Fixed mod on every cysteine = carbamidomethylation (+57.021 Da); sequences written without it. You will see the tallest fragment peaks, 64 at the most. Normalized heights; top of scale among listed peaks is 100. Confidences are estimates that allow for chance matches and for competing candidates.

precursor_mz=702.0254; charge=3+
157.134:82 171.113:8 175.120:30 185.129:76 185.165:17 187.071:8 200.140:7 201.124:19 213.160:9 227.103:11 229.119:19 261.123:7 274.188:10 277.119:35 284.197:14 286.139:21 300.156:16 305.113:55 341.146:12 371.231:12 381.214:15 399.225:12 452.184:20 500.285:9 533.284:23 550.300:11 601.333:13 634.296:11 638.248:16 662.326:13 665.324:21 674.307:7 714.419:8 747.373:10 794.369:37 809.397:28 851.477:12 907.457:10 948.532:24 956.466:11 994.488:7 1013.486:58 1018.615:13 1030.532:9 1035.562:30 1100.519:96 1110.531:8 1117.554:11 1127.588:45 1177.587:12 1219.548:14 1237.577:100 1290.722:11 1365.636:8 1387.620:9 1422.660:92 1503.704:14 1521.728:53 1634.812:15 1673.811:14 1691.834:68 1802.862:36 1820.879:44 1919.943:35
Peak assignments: a(2) (157.134); int(GL) (171.113); y(1) (175.120); b(2) (185.129); int(LV-CO) (185.165); int(EG) (187.071); int(VE-CO) (201.124); int(LV) (213.160); int(VE) (229.119); int(FE) (277.119); b(3) (284.197); int(VEG) (286.139); int(EGL) (300.156); int(LVEG) (399.225); y(4) (533.284); y(5) (662.326); y(6) (809.397); y(7) (956.466); y(8) (1013.486); y(9) (1100.519); y(10) (1237.577); y(11) (1365.636); y(12) (1422.660); y(13)-H2O (1503.704); y(13) (1521.728); y(14) (1634.812); y(15)-H2O (1673.811); y(15) (1691.834); y(16)-H2O (1802.862); y(16) (1820.879); y(17) (1919.943)
Likeliest peptide: ALVEGLVGQHSGFFETAWR, secure, 99%
Elemental formula: C97H142N26O27
Theoretical neutral mass: 2103.0538 Da
Mass error: +0.3 ppm
Matched intensity: 68%
Cleavages seen: 15 of 18
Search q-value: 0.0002
Measured neutral mass: 2103.054 Da
Residues the ladder does not order: A1-L2, T16-W18

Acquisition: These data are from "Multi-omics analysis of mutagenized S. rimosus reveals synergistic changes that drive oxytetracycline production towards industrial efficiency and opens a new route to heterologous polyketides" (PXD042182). The sample comes from Streptomyces rimosus subsp. rimosus. Conditions of this sample: material: cells. Proteolytic enzyme: trypsin. Source instrument: Q Exactive HF. Processing: isotope clusters collapsed and converted to charge 1; other peaks left as measured.